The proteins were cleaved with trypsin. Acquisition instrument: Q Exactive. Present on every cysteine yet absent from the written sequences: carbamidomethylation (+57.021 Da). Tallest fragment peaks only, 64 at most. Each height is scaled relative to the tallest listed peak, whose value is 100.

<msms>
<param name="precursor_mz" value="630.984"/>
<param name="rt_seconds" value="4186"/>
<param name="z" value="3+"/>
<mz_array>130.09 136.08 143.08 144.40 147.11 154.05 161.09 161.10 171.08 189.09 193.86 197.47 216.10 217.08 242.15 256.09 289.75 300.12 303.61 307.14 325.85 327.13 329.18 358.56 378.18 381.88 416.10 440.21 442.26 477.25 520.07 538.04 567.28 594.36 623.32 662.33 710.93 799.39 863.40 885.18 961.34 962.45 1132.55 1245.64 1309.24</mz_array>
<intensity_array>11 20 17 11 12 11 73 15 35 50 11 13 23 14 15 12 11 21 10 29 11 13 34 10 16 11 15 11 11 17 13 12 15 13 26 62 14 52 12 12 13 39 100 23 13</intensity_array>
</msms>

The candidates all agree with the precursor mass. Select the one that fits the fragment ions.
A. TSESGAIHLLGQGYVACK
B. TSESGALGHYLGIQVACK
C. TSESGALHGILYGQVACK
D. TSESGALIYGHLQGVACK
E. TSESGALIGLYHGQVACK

Answer: E
In terms of matched b and y ions, the counts are 7 for A, 7 for B, 8 for C, 9 for D and 11 for E.

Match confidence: secure, 99%
Assignments: 130.09 y1-NH3; 136.08 immonium Y; 147.11 y1; 161.09 a2; 171.08 b2-H2O; 189.09 b2; 216.10 SGA internal; 217.08 SE internal; 242.15 GAL internal; 300.12 b3-H2O; 307.14 y2; 329.18 SGAL internal; 378.18 y3; 477.25 y4; 623.32 y11++; 662.33 y6; 799.39 y7; 962.45 y8; 1132.55 y10; 1245.64 y11